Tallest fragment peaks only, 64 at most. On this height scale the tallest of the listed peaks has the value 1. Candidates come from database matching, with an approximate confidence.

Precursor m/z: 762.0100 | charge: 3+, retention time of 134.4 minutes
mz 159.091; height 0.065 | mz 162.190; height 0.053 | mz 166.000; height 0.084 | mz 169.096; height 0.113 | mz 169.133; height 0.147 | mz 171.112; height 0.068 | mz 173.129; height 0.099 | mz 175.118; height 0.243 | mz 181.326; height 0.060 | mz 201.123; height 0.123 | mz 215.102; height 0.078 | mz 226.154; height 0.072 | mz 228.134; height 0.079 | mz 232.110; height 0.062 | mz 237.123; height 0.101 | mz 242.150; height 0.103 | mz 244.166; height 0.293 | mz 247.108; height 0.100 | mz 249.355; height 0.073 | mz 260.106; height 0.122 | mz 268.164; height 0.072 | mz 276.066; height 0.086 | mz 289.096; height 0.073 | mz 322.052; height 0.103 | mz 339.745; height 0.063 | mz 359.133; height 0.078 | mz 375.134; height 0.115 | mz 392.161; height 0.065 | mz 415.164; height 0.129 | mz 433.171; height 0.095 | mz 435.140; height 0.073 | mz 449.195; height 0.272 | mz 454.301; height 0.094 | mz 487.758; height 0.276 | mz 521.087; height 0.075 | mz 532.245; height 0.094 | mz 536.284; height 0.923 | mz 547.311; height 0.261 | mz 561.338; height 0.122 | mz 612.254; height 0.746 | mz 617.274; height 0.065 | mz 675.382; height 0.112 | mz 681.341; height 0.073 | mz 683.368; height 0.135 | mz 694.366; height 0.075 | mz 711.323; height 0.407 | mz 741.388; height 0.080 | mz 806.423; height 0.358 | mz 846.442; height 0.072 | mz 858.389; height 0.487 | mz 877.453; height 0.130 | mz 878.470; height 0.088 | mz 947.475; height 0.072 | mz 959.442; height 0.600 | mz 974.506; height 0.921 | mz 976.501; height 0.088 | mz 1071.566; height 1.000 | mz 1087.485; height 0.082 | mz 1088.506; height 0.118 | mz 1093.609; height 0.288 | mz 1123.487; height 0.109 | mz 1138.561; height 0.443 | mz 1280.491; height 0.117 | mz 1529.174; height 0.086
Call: EGYTVC[Carbamidomethyl]VDC[Carbamidomethyl]QPPAMNSVSLR isolated at M+1
Probability correct: 0.85
Alternatives: EGYTVC[Carbamidomethyl]VDC[Carbamidomethyl]Q[Deamidated]PPAMNSVSLR [0.05]
Calculated monoisotopic mass: 2282.0130 Da | Intensity explained: 41% | Protein's organism: Homo sapiens | Order taken from the database: E1-Q10, S16-L19
What each peak is (top candidate): [(175.118, "y1"), (375.134, "internal C[Carbamidomethyl]VD"), (433.171, "b4-H2O"), (487.758, "y9^2"), (532.245, "b5-H2O"), (536.284, "y10^2"), (561.338, "y5"), (675.382, "y6"), (806.423, "y7"), (858.389, "y15-H2O^2"), (877.453, "y8"), (974.506, "y9"), (1071.566, "y10")]

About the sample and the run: Species: Homo sapiens. Recorded for this sample: material: saphenous vein tissue; clinical group: normal saphenous vein; extract: 4 M guanidine hydrochloride extract. Cleavage enzyme: trypsin. Peptides were fragmented with HCD.